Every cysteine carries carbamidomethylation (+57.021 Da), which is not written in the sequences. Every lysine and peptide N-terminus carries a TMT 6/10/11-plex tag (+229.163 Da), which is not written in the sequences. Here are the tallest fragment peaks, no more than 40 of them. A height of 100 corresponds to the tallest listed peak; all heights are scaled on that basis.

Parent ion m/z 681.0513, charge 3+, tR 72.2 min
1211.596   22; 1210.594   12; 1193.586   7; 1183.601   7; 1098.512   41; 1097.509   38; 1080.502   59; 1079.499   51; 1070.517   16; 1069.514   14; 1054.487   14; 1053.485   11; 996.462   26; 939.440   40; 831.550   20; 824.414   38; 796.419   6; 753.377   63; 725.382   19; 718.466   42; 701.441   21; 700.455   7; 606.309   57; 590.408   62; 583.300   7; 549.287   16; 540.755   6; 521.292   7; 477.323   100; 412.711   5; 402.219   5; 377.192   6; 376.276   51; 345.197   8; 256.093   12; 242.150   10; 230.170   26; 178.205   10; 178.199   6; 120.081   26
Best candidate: DGFGFADGTLLQLTK (0.99)
PTMs: only the fixed ones
Cleavages seen: 14 of 14
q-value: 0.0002
Protein's organism: Mus musculus
Precursor neutral mass: 2040.132 Da
Residues the ladder does not order: none
Interpreted peaks: 477.323 is y2 | 753.377 is b5 | 590.408 is y3 | 1080.502 is b9-H2O isotope | 606.309 is b4 | 376.276 is y1 | 1079.499 is b9-H2O | 718.466 is y4 | 1098.512 is b9 isotope | 939.440 is b7 | 1097.509 is b9 | 824.414 is b6 | 120.081 is imm. F | 996.462 is b8 | 230.170 is cleaved tag | 701.441 is y4-NH3 | 831.550 is y5 | 725.382 is a5 | 1070.517 is a9 isotope | 549.287 is b3 | 1069.514 is a9 | 1210.594 is b10 | 242.150 is internal LQ | 345.197 is b1 | 700.455 is y4-H2O | 521.292 is a3 | 796.419 is a6 | 402.219 is b2

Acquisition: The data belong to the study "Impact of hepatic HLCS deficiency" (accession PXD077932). The sample was sourced from Mus musculus. The sample: run type: fraction series; material: liver; genotype: Hlcs floxed; time: 24 h fasted; tmt mix: eGFP-injected control and iCre-injected Hlcs liver knockout; fraction: 11. Digested with trypsin. Mass spectrometer Orbitrap Fusion Lumos, fragmentation HCD.